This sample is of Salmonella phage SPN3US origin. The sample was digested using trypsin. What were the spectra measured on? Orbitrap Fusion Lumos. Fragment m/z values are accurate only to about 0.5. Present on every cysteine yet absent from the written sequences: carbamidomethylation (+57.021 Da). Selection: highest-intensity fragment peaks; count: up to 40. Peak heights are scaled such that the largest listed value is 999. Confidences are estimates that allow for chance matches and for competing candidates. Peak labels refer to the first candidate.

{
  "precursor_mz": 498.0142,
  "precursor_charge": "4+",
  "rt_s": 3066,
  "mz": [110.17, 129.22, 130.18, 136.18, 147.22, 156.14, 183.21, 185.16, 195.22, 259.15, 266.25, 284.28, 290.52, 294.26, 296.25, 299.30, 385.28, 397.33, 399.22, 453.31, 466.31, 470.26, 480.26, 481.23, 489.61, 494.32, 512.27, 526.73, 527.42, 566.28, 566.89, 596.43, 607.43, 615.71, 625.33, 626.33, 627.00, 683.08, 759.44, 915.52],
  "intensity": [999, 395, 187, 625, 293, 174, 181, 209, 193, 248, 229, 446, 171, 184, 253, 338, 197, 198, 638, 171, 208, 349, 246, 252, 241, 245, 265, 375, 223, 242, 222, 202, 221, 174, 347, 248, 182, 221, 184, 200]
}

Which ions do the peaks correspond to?
mz,ion
147.22,y1
284.28,y2
397.33,y3
596.43,y5
759.44,y6
915.52,y8
526.73,y9++
683.08,y12++
296.25,b3
512.27,b5
625.33,b6
566.28,b11++
129.22,y1-H2O
266.25,y2-H2O
494.32,b5-H2O
110.17,imm(H)
136.18,imm(Y)

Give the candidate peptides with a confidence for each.
* GTHSELLAQHGVYAQLHK [0.99]

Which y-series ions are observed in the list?
y1, y2, y3, y5, y6, y8, y9 and y12.

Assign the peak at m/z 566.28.
For m/z 566.28, the assignment is b11++: the first 11 residues (GTHSELLAQHG), charge 2+.

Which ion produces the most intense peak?
The signal at m/z 110.17 is annotated imm(H): the immonium ion of histidine.